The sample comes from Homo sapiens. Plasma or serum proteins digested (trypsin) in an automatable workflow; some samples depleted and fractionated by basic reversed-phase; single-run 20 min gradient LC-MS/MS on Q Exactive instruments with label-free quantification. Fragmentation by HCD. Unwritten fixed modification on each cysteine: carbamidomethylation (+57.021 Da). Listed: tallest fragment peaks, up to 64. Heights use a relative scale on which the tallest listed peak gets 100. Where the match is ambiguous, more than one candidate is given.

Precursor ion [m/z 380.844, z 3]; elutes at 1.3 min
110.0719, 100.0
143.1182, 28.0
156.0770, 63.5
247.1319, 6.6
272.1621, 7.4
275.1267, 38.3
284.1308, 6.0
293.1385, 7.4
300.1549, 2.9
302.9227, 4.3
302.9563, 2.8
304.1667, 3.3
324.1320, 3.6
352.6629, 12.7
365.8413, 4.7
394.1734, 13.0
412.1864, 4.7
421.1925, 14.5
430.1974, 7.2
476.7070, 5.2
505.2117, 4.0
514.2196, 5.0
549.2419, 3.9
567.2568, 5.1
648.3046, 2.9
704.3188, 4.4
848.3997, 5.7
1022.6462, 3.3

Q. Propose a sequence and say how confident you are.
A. [+42.0106]-KEHHHHHH (confidence 99%)

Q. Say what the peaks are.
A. [(110.0719, "imm(H)"), (143.1182, "a1+"), (156.0770, "y1+"), (272.1621, "a2+"), (275.1267, "y2-H2O+"), (284.1308, "y4++"), (293.1385, "y2+"), (300.1549, "b2+"), (352.6629, "y5++"), (412.1864, "y3-H2O+"), (421.1925, "y6++"), (430.1974, "y3+"), (476.7070, "y7-H2O++"), (567.2568, "y4+"), (704.3188, "y5+"), (848.3997, "b6+")]

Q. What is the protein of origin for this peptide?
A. Methyl-CpG-binding protein 2 (MECP2, P51608), residues 364 to 371.

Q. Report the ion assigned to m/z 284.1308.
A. The signal at m/z 284.1308 corresponds to y4++, namely the last 4 residues (HHHH), charge 2+.

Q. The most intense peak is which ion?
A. m/z 110.0719, ion imm(H), the immonium ion of histidine.